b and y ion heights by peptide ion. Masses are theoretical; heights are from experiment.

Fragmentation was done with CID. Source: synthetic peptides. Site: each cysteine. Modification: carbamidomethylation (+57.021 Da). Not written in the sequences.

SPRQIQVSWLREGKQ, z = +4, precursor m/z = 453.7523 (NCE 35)
138.089[0.1] y2^2
147.076[2.3] y1
171.100[0.2] b3^2
185.092[1.3] b2
231.121[0.1] y4^2
235.130[3.9] b4^2
244.145[0.1] y6^3
275.171[0.4] y2
291.672[11.0] b5^2
306.171[0.3] y7^3
309.172[0.9] y5^2
332.193[2.3] y3
335.182[3.6] y8^3
355.701[42.7] b6^2
365.714[4.6] y6^2
368.205[5.9] y9^3
405.235[20.3] b7^2
410.891[4.1] y10^3
448.586[0.1] y11^3
448.751[0.1] b8^2
458.754[2.9] y7^2
461.235[0.4] y4
469.252[14.4] b4
491.272[0.2] y12^3
494.272[1.0] b12^3
502.270[52.8] y8^2
513.279[1.0] b13^3
541.791[0.3] b9^2
543.306[11.9] y13^3
551.804[100.0] y9^2
575.657[11.4] y14^3
582.336[12.7] b5
598.333[2.0] b10^2
615.833[26.2] y10^2
672.375[2.3] y11^2
676.383[0.2] b11^2
710.394[8.1] b6
730.421[1.1] y6
736.404[0.1] y12^2
769.415[0.5] b13^2
809.463[1.3] b7
896.495[0.3] b8
916.500[0.3] y7
1003.532[0.3] y8
1082.574[0.1] b9
1102.600[0.1] y9

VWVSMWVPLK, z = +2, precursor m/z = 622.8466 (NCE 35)
260.197[1.4] y2
286.155[45.6] b2
357.250[60.9] y3
385.223[17.5] b3
387.223[0.5] y6^2
456.318[42.9] y4
472.255[5.7] b4
480.273[0.9] y8^2
573.312[5.1] y9^2
603.296[14.4] b5
642.397[30.4] y5
773.438[12.5] y6
789.375[30.3] b6
860.470[67.0] y7
888.444[45.7] b7
959.538[100.0] y8
985.496[1.6] b8
1098.580[9.4] b9
1145.618[1.7] y9

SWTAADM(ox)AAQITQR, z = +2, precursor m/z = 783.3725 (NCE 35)
274.119[6.4] b2
303.178[14.7] y2
375.166[5.4] b3
404.225[100.0] y3
446.203[2.2] b4
517.241[83.3] b5
517.309[83.3] y4
525.256[1.7] y9^2
560.774[2.3] y10^2
596.293[6.9] y11^2
632.267[7.2] b6
645.368[63.9] y5
646.817[42.3] y12^2
716.405[41.6] y6
739.856[2.4] y13^2
787.442[1.5] y7
850.340[16.5] b8
921.377[24.4] b9
934.477[20.0] y8
1049.436[84.5] b10
1049.504[84.5] y9
1120.542[29.2] y10
1162.520[81.5] b11
1191.579[22.9] y11
1263.567[17.6] b12
1292.626[9.5] y12
1391.626[12.7] b13

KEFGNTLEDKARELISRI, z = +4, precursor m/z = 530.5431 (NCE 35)
188.121[0.1] y3^2
203.110[0.1] b3^2
258.145[0.8] b2
288.203[0.5] y2
288.642[0.5] b5^2
296.187[0.1] y7^3
301.205[0.2] y5^2
339.166[3.5] b6^2
375.235[3.5] y3
388.196[1.4] b10^3
395.708[2.1] b7^2
400.907[17.8] y10^3
405.213[1.3] b3
443.921[5.3] y11^3
460.230[0.6] b8^2
462.235[1.0] b4
463.909[2.3] b12^3
479.296[17.1] y8^2
481.616[5.6] y12^3
488.319[5.4] y4
506.923[1.3] b13^3
515.298[8.5] y13^3
517.743[3.1] b9^2
543.343[25.3] y9^2
544.618[7.4] b14^3
553.313[2.3] y14^3
572.320[12.1] y15^3
576.278[2.7] b5
581.791[0.6] b10^2
582.312[0.9] b15^3
600.857[24.7] y10^2
601.403[26.3] y5
611.323[0.2] b16^3
617.309[1.0] b11^2
663.357[2.2] b17^3
664.357[88.8] y17^3
665.378[100.0] y11^2
677.325[15.8] b6
695.360[0.7] b12^2
721.920[20.8] y12^2
730.446[3.6] y6
759.881[0.5] b13^2
772.444[7.9] y13^2
790.409[3.3] b7
816.423[0.3] b14^2
829.465[3.3] y14^2
857.976[11.1] y15^2
886.547[0.2] y7
916.481[0.1] b16^2
919.452[2.7] b8
931.510[0.4] y16^2
957.584[0.1] y8
994.532[0.1] b17^2
1034.479[2.8] b9
1085.679[0.1] y9
1162.574[0.1] b10

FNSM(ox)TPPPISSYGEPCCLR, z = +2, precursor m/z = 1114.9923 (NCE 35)
349.151[0.6] b3
448.234[2.5] y3
496.186[1.5] b4
597.234[7.1] b5
608.264[1.2] y4
614.758[2.0] y10^2
671.300[0.3] y11^2
694.286[0.9] b6
705.317[86.9] y5
719.826[2.0] y12^2
768.353[6.8] y13^2
791.339[1.8] b7
816.879[94.6] y14^2
834.360[6.5] y6
888.392[0.5] b8
891.381[28.2] y7
940.921[3.5] y16^2
984.437[24.1] y17^2
1001.476[16.4] b9
1041.458[1.0] y18^2
1054.444[16.4] y8
1088.508[12.2] b10
1141.476[24.3] y9
1175.540[3.8] b11
1228.509[42.8] y10
1338.604[7.4] b12
1341.593[2.2] y11
1395.625[3.2] b13
1438.645[9.1] y12
1524.667[30.6] b14
1535.698[21.8] y13
1621.720[0.2] b15
1632.751[100.0] y14
1733.799[7.1] y15
1781.751[0.9] b16
1880.834[0.2] y16
1941.782[0.4] b17
1967.866[0.2] y17

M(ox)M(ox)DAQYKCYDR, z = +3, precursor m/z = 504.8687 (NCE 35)
175.119[9.3] y1
227.108[1.4] y3^2
290.146[3.6] y2
295.078[5.6] b2
307.124[6.3] y4^2
371.171[13.6] y5^2
410.105[11.4] b3
450.683[14.5] b7^2
452.703[25.0] y6^2
453.209[32.8] y3
481.142[38.9] b4
516.732[4.6] y7^2
530.698[1.7] b8^2
552.251[94.7] y8^2
609.201[7.0] b5
609.764[100.0] y9^2
612.230[2.5] b9^2
613.240[37.7] y4
669.744[19.1] b10^2
683.282[26.0] y10^2
741.335[4.3] y5
772.264[5.6] b6
900.359[1.5] b7
904.398[2.3] y6
1032.457[0.2] y7
1060.390[0.2] b8
1103.494[0.1] y8

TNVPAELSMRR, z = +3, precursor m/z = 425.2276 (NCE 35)
175.119[0.6] y1
216.098[27.2] b2
231.634[0.2] y3^2
275.150[0.2] y4^2
315.166[14.5] b3
331.692[2.7] y5^2
396.213[1.4] y6^2
431.732[19.7] y7^2
462.261[0.1] y3
480.258[100.0] y8^2
483.256[0.2] b5
529.792[50.3] y9^2
549.293[0.2] y4
550.282[0.4] b10^2
586.814[5.4] y10^2
612.299[0.3] b6
662.377[0.2] y5
812.415[0.1] b8

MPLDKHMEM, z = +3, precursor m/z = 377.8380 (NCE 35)
150.058[0.7] y1
229.101[0.4] b2
274.104[0.1] y4^2
279.101[0.3] y2
293.157[0.1] b5^2
338.151[3.0] y5^2
342.185[0.2] b3
395.665[0.1] y6^2
410.141[0.4] y3
427.207[0.5] b7^2
452.207[3.2] y7^2
457.212[1.2] b4
491.728[2.9] b8^2
500.733[100.0] y8^2
547.200[0.3] y4
585.307[0.1] b5
675.295[0.2] y5
722.365[0.3] b6
790.322[0.5] y6
853.406[0.1] b7
903.406[0.1] y7

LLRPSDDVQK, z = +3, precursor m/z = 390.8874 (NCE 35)
138.089[1.3] y2^2
147.113[6.2] y1
192.142[1.5] b3^2
227.175[20.9] b2
245.137[2.9] y4^2
275.171[2.2] y2
284.184[4.6] b5^2
302.650[2.0] y5^2
341.698[10.8] b6^2
346.167[4.8] y6^2
374.240[13.7] y3
383.277[5.8] b3
399.211[2.4] b7^2
448.745[5.3] b8^2
472.743[100.0] y8^2
480.329[2.2] b4
489.267[8.7] y4
529.285[91.7] y9^2
567.361[1.8] b5
604.294[2.1] y5
682.388[1.6] b6
691.326[1.2] y6
788.378[0.6] y7
797.415[1.5] b7
896.484[0.9] b8
944.480[0.1] y8

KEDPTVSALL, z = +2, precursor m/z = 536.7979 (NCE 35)
245.186[12.5] y2
258.145[9.3] b2
286.140[0.1] b5^2
316.223[2.4] y3
373.172[4.8] b3
379.190[0.4] b7^2
403.255[21.6] y4
414.709[19.0] b8^2
471.251[100.0] b9^2
502.324[2.5] y5
571.272[3.4] b5
603.371[0.5] y6
670.341[33.2] b6
700.424[4.3] y7
757.373[5.3] b7
815.451[0.6] y8
828.410[33.9] b8
941.494[26.2] b9
944.494[0.3] y9

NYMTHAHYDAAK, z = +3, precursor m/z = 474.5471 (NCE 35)
147.113[0.8] y1
218.150[0.2] y2
278.114[12.0] b2
284.142[0.1] y5^2
289.187[2.8] y3
324.134[0.2] b5^2
352.672[0.7] y6^2
359.652[0.2] b6^2
388.190[2.6] y7^2
404.214[1.0] y4
409.154[4.1] b3
428.182[2.1] b7^2
456.720[10.0] y8^2
507.244[27.0] y9^2
509.714[0.5] b8^2
510.202[0.8] b4
567.227[5.7] b9^2
567.277[5.7] y5
572.764[100.0] y10^2
602.746[1.5] b10^2
638.264[5.5] b11^2
647.261[2.3] b5
654.296[19.1] y11^2
704.336[1.0] y6
718.298[0.3] b6
775.373[0.9] y7
855.357[0.1] b7
912.432[0.2] y8

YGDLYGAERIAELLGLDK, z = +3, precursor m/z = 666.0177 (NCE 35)
221.092[2.4] b2
262.140[1.1] y2
273.168[0.1] y5^2
329.710[0.1] y6^2
336.119[17.5] b3
375.224[1.0] y3
394.232[0.3] y7^2
429.750[0.4] y8^2
432.245[10.4] y4
449.203[6.8] b4
486.292[0.4] y9^2
513.238[4.8] b9^2
545.329[5.4] y5
564.343[2.4] y10^2
569.780[6.7] b10^2
605.299[6.8] b11^2
612.266[12.6] b5
628.864[7.3] y11^2
658.413[4.3] y6
692.893[89.1] y13^2
726.362[9.9] b13^2
740.325[1.3] b7
774.425[100.0] y14^2
782.904[8.8] b14^2
787.456[8.2] y7
811.415[3.2] b15^2
830.967[28.4] y15^2
858.493[8.0] y8
867.957[0.9] b16^2
869.368[1.2] b8
925.470[2.2] b17^2
971.577[1.9] y9
1025.469[0.9] b9
1127.678[0.2] y10
1138.553[0.5] b10
1209.590[0.4] b11
1256.721[0.1] y11
1338.632[0.4] b12
1384.779[0.1] y13
1451.717[0.1] b13
1564.801[0.1] b14
1734.906[0.1] b16

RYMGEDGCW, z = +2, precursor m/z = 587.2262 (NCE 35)
205.097[26.7] y1
319.142[0.7] b5^2
320.172[5.7] b2
365.128[9.8] y2
376.655[0.5] b6^2
405.166[3.4] b7^2
422.149[5.9] y3
451.212[20.8] b3
485.181[13.6] b8^2
508.234[3.6] b4
537.176[19.2] y4
637.276[31.9] b5
666.219[1.7] y5
723.240[14.5] y6
752.303[15.3] b6
809.325[13.5] b7
854.281[6.7] y7
969.355[100.0] b8
1017.344[0.2] y8